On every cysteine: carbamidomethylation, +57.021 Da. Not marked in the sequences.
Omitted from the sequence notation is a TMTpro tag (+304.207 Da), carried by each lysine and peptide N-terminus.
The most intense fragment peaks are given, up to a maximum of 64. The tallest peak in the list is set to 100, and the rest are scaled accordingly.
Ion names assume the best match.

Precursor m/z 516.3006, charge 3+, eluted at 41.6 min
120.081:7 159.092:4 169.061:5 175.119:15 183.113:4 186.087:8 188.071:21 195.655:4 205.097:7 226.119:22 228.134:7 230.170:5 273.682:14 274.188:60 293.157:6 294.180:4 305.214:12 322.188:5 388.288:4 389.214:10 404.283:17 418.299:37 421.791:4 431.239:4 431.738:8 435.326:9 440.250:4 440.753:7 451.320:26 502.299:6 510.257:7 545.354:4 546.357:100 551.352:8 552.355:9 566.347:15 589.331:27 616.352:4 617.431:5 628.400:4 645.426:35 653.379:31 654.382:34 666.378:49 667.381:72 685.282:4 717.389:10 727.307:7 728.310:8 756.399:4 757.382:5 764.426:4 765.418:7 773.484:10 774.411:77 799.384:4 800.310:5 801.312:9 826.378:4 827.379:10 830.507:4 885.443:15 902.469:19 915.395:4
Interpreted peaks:
175.119,y1 +R
274.188,y2 +V
389.214,y3 +D
502.299,y4 +I
589.331,y5 +S
717.389,y6 +Q
774.411,y7 +G
902.469,y8 +Q
418.299,b1 +L
546.357,b2 +Q
645.426,b3 +V
773.484,b4 +Q
830.507,b5 +G
756.399,y7-H2O
757.382,y7-NH3
885.443,y8-NH3
628.400,b3-NH3
617.431,a3
186.087,internal-QG
228.134,internal-QV
305.214,cleaved tag
Interpretation: LQVQGQSIDVR
Probability: 99%
Runners-up: none in contention
Intensity explained: 49%
Taxon: Mus musculus

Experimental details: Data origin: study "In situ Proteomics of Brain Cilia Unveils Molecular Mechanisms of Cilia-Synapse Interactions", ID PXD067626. Species of origin: Mus musculus. Conditions of this sample: extract: streptavidin-enriched biotinylated proteins; fraction: fraction 5. Digestion: trypsin. Note that fragmentation was by HCD.